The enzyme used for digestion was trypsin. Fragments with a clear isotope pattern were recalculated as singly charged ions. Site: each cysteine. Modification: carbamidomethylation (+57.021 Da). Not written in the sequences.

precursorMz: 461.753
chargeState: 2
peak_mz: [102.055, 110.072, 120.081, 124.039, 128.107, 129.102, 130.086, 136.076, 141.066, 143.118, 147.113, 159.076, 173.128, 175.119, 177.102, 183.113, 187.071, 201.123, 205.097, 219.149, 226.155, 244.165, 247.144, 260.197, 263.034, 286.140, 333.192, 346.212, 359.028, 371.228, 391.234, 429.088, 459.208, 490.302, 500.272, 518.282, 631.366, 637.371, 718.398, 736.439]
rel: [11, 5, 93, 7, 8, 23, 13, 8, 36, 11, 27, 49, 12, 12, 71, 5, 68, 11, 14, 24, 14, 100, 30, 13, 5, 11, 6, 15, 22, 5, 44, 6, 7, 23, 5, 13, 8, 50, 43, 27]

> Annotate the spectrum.
147.113 y1+ +K; 244.165 y2+ +P; 391.234 y3+ +F; 490.302 y4+ +V; 637.371 y5+ +F; 736.439 y6+ +V; 187.071 b2+ +GE; 286.140 b3+ +V; 129.102 y1-H2O+; 130.086 y1-NH3+; 226.155 y2-H2O+; 159.076 a2+; 219.149 internal VF-CO; 247.144 internal VF; 346.212 internal VFV; 102.055 imm E; 120.081 imm F

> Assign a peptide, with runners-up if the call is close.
{"GEVFVFPK": 0.99}